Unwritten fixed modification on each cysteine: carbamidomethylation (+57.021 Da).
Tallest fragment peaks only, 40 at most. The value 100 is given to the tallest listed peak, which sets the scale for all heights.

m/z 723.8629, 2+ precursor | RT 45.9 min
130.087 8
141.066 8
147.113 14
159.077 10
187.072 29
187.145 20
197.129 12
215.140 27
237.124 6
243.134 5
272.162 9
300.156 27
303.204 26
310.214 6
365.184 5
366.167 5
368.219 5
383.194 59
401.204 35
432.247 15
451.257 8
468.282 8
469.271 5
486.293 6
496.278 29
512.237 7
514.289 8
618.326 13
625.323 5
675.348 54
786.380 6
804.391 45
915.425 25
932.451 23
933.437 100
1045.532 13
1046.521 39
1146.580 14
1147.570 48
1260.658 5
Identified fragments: y(1)+ = 147.113, y(3)+ = 303.204, y(4)+ = 432.247, y(5)+ = 618.326, y(6)+ = 675.348, y(7)+ = 804.391, y(8)+ = 933.437, y(9)+ = 1046.521, y(10)+ = 1147.570, y(11)+ = 1260.658, b(2)+ = 187.072, b(3)+ = 300.156, b(4)+ = 401.204, b(5)+ = 514.289, y(1)-NH3+ = 130.087, y(7)-H2O+ = 786.380, y(8)-H2O+ = 915.425, b(4)-H2O+ = 383.194, b(5)-H2O+ = 496.278, b(6)-H2O+ = 625.323, a(2)+ = 159.077, a(3)+ = 272.162, a(5)+ = 486.293, internal IT-CO = 187.145, internal IT-H2O = 197.129, internal IT = 215.140, internal EI = 243.134
Rank 1: GEITIQ[Deamidated]EGWEGVK (confident, 98%)
Molecular formula: C64H99N15O23 | Theoretical neutral mass: 1445.7038 Da | Protein: Ras-related protein Rab-39B (RAB39B, Q96DA2) | Taxon: Homo sapiens | Neutral mass: 1445.711 Da

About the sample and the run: Material from Homo sapiens was analysed. Proteolysis: trypsin. Fragmentation used: HCD.